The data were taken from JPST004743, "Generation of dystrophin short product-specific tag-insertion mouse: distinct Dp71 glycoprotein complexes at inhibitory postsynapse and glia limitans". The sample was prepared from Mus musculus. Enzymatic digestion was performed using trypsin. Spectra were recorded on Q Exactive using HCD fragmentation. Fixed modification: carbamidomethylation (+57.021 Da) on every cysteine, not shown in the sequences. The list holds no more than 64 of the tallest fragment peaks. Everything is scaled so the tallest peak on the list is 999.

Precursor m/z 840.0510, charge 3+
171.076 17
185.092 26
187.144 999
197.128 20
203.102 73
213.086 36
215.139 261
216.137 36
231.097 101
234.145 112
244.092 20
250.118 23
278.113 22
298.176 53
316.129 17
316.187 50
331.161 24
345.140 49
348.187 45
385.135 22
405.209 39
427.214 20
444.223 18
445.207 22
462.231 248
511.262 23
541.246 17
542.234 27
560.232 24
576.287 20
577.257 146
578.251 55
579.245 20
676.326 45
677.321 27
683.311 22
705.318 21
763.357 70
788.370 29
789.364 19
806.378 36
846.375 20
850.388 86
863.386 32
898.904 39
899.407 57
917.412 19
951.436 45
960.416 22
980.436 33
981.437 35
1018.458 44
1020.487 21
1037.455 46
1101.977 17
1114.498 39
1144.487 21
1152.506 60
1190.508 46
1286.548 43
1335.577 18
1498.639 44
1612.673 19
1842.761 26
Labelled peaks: 234.145 -> y(2); 348.187 -> y(3); 405.209 -> y(4); 462.231 -> y(5); 577.257 -> y(6); 676.326 -> y(7); 763.357 -> y(8); 850.388 -> y(9); 951.436 -> y(10); 1114.498 -> y(11); 1286.548 -> y(13); 1498.639 -> y(15); 863.386 -> y(17)^2+; 898.904 -> y(18)^2+; 980.436 -> y(19)^2+; 1037.455 -> y(20)^2+; 1101.977 -> y(21)^2+; 1152.506 -> y(22)^2+; 215.139 -> b(2); 316.187 -> b(3); 216.137 -> y(2)-H2O; 331.161 -> y(3)-NH3; 444.223 -> y(5)-H2O; 445.207 -> y(5)-NH3; 560.232 -> y(6)-NH3; 197.128 -> b(2)-H2O; 298.176 -> b(3)-H2O; 427.214 -> b(4)-H2O; 187.144 -> a(2); 185.092 -> int. PD-CO; 203.102 -> int. TE-CO; 213.086 -> int. PD; 231.097 -> int. TE; 244.092 -> int. EN; 250.118 -> int. NY-CO; 278.113 -> int. NY; 345.140 -> int. TEN; 385.135 -> int. PDGD; 899.407 -> y(18)^2+ iso1
Hits: {"TLTENYAARPDGDYTSSVN[Deamidated]GGNSK": 0.99}
Theoretical neutral mass: 2517.1256 Da
Matched intensity: 83%
Source protein: Zinc finger C2HC domain-containing protein 1A (Zc2hc1a, Q8BJH1)
Location: 262-285
Observed mass: 2517.131 Da
Order not shown by the fragments: T1-L2, A8-R9, P10-D11, G12-D13, S23-K24